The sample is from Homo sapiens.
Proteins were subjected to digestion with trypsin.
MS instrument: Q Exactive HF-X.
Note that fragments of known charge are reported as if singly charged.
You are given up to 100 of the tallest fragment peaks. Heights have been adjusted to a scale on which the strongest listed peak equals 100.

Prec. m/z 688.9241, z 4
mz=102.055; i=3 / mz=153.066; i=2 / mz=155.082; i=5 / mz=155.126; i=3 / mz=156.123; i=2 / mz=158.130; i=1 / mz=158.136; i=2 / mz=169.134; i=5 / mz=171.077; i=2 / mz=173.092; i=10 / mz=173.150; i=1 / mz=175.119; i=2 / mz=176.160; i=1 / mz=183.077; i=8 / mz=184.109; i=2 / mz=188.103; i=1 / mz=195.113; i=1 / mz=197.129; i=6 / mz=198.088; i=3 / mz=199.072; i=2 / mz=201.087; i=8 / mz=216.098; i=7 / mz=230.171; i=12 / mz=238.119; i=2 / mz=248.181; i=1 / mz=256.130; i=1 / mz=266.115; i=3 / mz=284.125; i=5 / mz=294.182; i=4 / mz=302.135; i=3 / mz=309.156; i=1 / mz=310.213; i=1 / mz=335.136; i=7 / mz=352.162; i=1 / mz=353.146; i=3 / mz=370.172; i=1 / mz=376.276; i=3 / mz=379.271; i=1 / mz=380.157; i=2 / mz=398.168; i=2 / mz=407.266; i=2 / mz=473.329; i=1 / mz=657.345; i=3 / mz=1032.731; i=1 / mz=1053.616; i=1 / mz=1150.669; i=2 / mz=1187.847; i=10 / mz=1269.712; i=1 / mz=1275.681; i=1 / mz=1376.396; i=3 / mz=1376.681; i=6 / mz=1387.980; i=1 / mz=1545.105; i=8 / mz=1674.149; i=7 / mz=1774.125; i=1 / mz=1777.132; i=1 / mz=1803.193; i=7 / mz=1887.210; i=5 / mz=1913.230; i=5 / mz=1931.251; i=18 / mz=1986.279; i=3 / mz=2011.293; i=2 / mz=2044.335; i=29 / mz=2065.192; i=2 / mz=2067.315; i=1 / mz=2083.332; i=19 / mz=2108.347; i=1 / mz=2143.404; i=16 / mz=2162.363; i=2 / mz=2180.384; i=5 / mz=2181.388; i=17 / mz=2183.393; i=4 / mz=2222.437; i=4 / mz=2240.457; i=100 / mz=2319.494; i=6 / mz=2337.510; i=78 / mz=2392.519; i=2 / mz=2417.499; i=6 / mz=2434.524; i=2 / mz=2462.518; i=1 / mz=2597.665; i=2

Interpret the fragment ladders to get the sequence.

The neutral mass is 2751.667 Da for the 4+ precursor at m/z 688.9241.

For the y series, read from the C-terminus and start from water plus a proton (19.018):
y1 376.276: +357.258 = K(+229.16)
y(n) 1187.847: +811.571 = a stretch that the mass alone does not identify
y(n) 1545.105: +357.258 = K(+229.16)
y(n) 1674.149: +129.044 = E
y(n) 1803.193: +129.044 = E
y(n) 1931.251: +128.058 = Q
y(n) 2044.335: +113.084 = L/I
y(n) 2143.404: +99.069 = V
y(n) 2240.457: +97.053 = P
y(n) 2337.510: +97.053 = P
Step from the last y ion to MH+: 415.16 = a stretch that the mass alone does not identify

b-ion series, N-terminus onward, starting at 1.007 (a proton):
b2 201.087: +200.080 = a gap consistent with A + E
b3 302.135: +101.048 = T

Joining the ladders at b 302.135 and y 2337.510: 114.04 = N

These singly charged ions give only part of the sequence: [gap 200.080]TNPPVLQEEK(+229.16)[gap 811.571]K(+229.16). Read L as L or I.

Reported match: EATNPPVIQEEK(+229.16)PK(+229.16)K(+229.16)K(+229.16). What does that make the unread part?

200.080 Da is EA, whose residues add up to 200.080.
811.571 Da is PK(+229.16)K(+229.16), whose residues add up to 811.569.
Its calculated mass is 2751.667 Da, and the precursor gives 2751.667.

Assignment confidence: 99%
Peak identities:
376.276 y1
1187.847 y4
1545.105 y5
1674.149 y6
1803.193 y7
1931.251 y8
2044.335 y9
2143.404 y10
2240.457 y11
2337.510 y12
201.087 b2
302.135 b3
1913.230 y8-H2O
2222.437 y11-H2O
2319.494 y12-H2O
2434.524 y13-NH3
183.077 b2-H2O
284.125 b3-H2O
398.168 b4-H2O
102.055 a1
173.092 a2
169.134 int(PV-CO)
188.103 int(TN-CO)
195.113 int(PP)
197.129 int(PV)
198.088 int(TN-H2O)
216.098 int(TN)
294.182 int(PPV)
309.156 int(NPP)
310.213 int(PVI)
407.266 int(PPVI)
230.171 whole tag